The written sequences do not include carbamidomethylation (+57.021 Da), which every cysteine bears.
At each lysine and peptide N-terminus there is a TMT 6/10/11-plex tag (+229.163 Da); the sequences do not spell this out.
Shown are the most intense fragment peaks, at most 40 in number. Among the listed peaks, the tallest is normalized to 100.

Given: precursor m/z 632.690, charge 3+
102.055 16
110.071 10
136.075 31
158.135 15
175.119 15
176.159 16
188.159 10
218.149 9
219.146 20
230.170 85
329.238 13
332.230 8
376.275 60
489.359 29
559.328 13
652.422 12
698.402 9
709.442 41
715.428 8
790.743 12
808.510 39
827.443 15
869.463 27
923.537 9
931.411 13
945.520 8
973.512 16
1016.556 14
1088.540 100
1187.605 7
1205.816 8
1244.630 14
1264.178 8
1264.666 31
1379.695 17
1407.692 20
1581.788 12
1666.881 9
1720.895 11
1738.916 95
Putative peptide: VTEREEDVGYIK (confidence 99%)
Mods: only the fixed ones; Theoretical neutral mass: 1895.0406 Da; Matched intensity: 62%; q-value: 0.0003; Protein match: Pyridine nucleotide-disulphide oxidoreductase dimerisation domain-containing protein (NEMVEDRAFT_v1g89054, A7RPR6); Location: 93-104; Protein's organism: Nematostella vectensis; Neutral mass: 1895.048 Da
Fragment matches:
102.055 16 imm. E
110.071 10 unknown
136.075 31 imm. Y
158.135 15 unknown
175.119 15 unknown
176.159 16 unknown
188.159 10 unknown
218.149 9 unknown
219.146 20 unknown
230.170 85 intact tag
329.238 13 b1
332.230 8 unknown
376.275 60 y1
489.359 29 y2
559.328 13 b3
652.422 12 y3
698.402 9 b4-NH3
709.442 41 y4
715.428 8 b4
790.743 12 unknown
808.510 39 y5
827.443 15 b5-NH3
869.463 27 unknown
923.537 9 y6
931.411 13 unknown
945.520 8 a6
973.512 16 b6
1016.556 14 unknown
1088.540 100 b7
1187.605 7 b8
1205.816 8 unknown
1244.630 14 b9
1264.178 8 unknown
1264.666 31 unknown
1379.695 17 a10
1407.692 20 b10
1581.788 12 unknown
1666.881 9 unknown
1720.895 11 unknown
1738.916 95 unknown

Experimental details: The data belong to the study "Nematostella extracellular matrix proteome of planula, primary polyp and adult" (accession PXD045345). The origin of the sample is Nematostella vectensis. Experimental condition: material: decellularized mesoglea (extracellular matrix). For digestion, trypsin was used. Measurements were performed with Q Exactive as the instrument.